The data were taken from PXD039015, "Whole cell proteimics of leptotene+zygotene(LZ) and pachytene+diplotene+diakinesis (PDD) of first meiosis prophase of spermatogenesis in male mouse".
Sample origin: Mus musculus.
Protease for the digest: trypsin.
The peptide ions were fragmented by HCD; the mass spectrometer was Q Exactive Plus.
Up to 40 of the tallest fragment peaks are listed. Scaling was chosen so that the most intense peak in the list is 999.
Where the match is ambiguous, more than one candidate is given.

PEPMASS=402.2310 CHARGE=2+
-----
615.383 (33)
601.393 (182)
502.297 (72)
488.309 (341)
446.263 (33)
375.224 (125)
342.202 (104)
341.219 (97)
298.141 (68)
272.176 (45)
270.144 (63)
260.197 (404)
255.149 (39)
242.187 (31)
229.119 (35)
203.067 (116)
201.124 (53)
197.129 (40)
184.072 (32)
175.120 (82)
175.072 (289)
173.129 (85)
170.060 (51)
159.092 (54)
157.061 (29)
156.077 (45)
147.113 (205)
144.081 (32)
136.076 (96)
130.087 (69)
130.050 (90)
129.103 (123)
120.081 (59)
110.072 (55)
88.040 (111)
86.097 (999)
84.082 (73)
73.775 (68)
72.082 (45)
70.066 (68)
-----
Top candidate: DSILDIK
Estimated confidence: leaning
Alternatives: DSLIDLK (doubtful)
Observed mass: 802.447 Da
Peaks accounted for for the first candidate:
-----
615.383 (33) <none>
601.393 (182) <y5>
502.297 (72) <none>
488.309 (341) <y4>
446.263 (33) <none>
375.224 (125) <y3>
342.202 (104) <internal ILD>
341.219 (97) <none>
298.141 (68) <b3-18>
272.176 (45) <none>
270.144 (63) <none>
260.197 (404) <y2>
255.149 (39) <none>
242.187 (31) <y2-18>
229.119 (35) <internal LD>
203.067 (116) <b2>
201.124 (53) <internal SI>
197.129 (40) <none>
184.072 (32) <none>
175.120 (82) <none>
175.072 (289) <a2>
173.129 (85) <internal SI-28>
170.060 (51) <none>
159.092 (54) <none>
157.061 (29) <none>
156.077 (45) <none>
147.113 (205) <y1>
144.081 (32) <none>
136.076 (96) <none>
130.087 (69) <y1-17>
130.050 (90) <none>
129.103 (123) <y1-18>
120.081 (59) <none>
110.072 (55) <none>
88.040 (111) <a1>
86.097 (999) <immonium L/I>
84.082 (73) <immonium K-17>
73.775 (68) <none>
72.082 (45) <none>
70.066 (68) <none>
-----